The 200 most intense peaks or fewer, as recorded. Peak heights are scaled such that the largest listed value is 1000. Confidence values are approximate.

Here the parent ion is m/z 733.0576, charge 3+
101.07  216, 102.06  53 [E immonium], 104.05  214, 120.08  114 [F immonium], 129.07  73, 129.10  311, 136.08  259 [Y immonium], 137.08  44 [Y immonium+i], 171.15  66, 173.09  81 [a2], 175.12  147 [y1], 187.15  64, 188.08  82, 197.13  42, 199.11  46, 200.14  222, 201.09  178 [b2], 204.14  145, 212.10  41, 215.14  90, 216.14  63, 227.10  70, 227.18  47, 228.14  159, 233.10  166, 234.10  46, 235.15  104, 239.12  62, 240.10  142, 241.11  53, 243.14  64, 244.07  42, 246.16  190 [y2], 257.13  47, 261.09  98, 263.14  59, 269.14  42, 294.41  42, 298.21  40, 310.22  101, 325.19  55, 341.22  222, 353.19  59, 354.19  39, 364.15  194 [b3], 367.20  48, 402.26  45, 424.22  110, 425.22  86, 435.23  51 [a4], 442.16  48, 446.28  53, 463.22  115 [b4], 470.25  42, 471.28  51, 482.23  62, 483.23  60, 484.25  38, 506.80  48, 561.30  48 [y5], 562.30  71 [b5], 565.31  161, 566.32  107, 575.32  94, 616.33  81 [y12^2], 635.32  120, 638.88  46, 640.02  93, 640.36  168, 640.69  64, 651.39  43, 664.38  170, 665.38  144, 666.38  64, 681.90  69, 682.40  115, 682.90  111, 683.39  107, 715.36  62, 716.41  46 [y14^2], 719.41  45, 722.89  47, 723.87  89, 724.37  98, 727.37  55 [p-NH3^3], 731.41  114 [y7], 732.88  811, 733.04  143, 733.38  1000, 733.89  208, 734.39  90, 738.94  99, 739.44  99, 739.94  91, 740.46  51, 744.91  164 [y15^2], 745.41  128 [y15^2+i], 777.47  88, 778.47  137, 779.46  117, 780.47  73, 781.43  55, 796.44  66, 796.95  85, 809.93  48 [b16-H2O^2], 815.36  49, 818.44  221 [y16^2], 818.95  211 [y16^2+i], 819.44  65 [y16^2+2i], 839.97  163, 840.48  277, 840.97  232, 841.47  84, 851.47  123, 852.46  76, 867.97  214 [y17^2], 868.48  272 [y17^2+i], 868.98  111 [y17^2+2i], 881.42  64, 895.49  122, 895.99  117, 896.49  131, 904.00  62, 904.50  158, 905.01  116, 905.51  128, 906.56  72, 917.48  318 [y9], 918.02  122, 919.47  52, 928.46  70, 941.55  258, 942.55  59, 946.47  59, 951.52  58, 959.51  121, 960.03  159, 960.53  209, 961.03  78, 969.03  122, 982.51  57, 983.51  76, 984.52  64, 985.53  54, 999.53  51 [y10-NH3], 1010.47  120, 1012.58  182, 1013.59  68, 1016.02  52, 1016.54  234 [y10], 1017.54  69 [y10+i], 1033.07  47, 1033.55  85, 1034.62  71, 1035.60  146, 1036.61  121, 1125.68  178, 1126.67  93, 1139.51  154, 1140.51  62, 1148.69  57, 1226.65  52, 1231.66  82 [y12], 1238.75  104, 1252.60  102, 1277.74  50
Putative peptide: AEYVVFGSISKVGEGLSLDAR
Match confidence: secure, 99%
Modified residues: none
Chemical formula: C98H157N25O32
Error: +3.8 ppm
Cleavages seen: 13 of 20
From protein: Outer membrane protein assembly factor BamA (bamA, A0A4P6HHS7)
Protein positions: 90-110

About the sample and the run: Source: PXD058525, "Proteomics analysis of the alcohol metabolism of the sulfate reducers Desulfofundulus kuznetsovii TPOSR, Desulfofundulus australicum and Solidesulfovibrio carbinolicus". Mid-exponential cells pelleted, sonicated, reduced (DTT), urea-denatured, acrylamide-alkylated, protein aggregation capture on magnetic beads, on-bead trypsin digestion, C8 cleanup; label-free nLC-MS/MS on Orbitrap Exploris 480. Experimental condition: material: cells; genotype: wild type; treatment: electron donor: ethanol; dose: 20 mM; medium: sulfate basal medium with cobalt and vitamin B12; time: mid-exponential phase. Protein digestion was performed with trypsin. Measured on Orbitrap Exploris 480 (HCD).